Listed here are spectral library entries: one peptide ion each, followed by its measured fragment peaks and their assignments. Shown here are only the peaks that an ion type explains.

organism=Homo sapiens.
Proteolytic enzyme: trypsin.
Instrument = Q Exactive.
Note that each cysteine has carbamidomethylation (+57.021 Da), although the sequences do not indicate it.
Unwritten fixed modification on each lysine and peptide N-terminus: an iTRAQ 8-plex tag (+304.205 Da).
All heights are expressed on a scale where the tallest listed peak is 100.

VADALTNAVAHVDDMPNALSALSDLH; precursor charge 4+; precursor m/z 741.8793
104.053 13 immonium M
110.072 100 immonium H
156.077 68 y1
269.160 23 y2
283.139 22 internal PNA
305.208 37 cleaved tag
404.277 41 b1
471.220 12 y4
475.316 7 b2
590.341 33 b3
661.378 36 b4
684.378 12 b11^2
774.454 10 b5
848.944 59 b14^2
914.470 22 b15^2
1060.581 11 b8
1159.668 20 b9
1230.685 10 b10
Est. probability: 0.99